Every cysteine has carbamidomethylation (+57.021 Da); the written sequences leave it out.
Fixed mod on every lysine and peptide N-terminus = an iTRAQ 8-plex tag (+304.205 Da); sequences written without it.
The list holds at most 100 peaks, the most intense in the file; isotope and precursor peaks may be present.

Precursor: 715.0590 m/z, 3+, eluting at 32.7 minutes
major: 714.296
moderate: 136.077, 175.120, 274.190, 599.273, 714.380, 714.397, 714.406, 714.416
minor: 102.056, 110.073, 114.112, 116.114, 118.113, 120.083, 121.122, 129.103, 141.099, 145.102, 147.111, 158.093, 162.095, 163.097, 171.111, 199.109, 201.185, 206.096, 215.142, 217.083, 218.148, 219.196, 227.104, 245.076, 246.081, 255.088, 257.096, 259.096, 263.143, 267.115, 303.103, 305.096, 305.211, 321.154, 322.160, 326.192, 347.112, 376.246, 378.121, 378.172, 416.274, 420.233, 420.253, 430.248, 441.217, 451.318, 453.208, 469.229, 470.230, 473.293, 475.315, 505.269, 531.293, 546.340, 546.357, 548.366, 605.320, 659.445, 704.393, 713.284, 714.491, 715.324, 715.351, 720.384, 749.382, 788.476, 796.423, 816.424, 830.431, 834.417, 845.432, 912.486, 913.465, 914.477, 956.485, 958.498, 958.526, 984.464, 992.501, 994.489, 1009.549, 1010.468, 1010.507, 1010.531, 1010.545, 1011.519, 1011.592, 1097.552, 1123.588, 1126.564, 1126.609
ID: AVAIETQPAQGELDAVAR (99%)
Modifications: only the fixed ones
Molecular formula: C85[13C]7H155N26[15N]O31
Theoretical neutral mass: 2142.1588 Da
Precursor mass error: -1.7 ppm
Cleavages seen: 10 of 17
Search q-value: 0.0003
Taxon: Felis catus
Observed mass: 2142.155 Da
Fragment assignments:
y1 175.120
reporter ion 114.112
y10-H2O 1011.519
b3 546.357
reporter ion 116.114
reporter ion 118.113
y11 1126.564
reporter ion 121.122
b2 475.315
y8 830.431
y1-NH3 158.093
b1 376.246
cleaved tag 305.211
b4 659.445
y5 531.293
immonium E 102.056
b5 788.476
y9 958.498

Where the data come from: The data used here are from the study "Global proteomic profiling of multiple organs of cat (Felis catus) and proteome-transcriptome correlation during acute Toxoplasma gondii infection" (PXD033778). The sample is from Felis catus. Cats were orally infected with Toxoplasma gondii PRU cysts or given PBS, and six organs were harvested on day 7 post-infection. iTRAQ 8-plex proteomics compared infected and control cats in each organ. The proteins had been digested by trypsin. The measurements were made on TripleTOF 5600.